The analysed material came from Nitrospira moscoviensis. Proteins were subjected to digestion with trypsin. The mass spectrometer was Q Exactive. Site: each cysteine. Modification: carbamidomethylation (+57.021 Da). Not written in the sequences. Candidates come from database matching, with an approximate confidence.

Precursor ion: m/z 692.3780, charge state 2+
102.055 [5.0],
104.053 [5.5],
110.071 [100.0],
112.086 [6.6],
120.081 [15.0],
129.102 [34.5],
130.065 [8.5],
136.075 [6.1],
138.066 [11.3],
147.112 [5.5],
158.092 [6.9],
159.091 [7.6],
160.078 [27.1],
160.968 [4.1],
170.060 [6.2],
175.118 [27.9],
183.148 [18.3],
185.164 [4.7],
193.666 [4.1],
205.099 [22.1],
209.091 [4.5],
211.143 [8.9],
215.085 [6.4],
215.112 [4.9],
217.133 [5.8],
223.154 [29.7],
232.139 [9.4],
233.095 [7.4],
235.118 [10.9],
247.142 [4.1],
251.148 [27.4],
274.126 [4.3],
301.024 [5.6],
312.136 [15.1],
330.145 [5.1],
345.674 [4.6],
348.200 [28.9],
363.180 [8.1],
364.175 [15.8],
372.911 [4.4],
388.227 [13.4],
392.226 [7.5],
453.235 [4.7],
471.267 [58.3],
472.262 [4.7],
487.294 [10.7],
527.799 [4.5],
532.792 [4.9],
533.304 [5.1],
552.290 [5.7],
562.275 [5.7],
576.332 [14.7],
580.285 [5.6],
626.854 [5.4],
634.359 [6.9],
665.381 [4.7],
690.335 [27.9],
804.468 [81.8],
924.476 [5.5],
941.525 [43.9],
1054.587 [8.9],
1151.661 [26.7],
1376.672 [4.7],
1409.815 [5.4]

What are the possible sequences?
MTPLHIGFVGVGR (99%)

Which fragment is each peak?
- 104.053: imm(M)
- 110.071: imm(H)
- 112.086: imm(R-17)
- 120.081: imm(F)
- 158.092: y1-17
- 175.118: y1
- 183.148: internal-PL-28
- 205.099: a2
- 211.143: internal-PL
- 215.085: b2-18
- 215.112: y2-17
- 223.154: internal-LH-28
- 232.139: y2
- 233.095: b2
- 247.142: internal-FV
- 251.148: internal-LH
- 312.136: b3-18
- 330.145: b3
- 348.200: internal-PLH
- 388.227: y4
- 471.267: y9^2
- 487.294: y5
- 527.799: y10^2
- 552.290: a5
- 562.275: b5-18
- 576.332: y11^2
- 580.285: b5
- 626.854: y12^2
- 634.359: y6
- 804.468: y8
- 941.525: y9
- 1151.661: y11

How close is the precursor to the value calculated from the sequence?
Theoretical m/z = 692.3819, thus error = -5.7 ppm.

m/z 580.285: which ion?
m/z: 580.285 | Ion: b5 | Description: the first 5 residues (MTPLH), charge 1+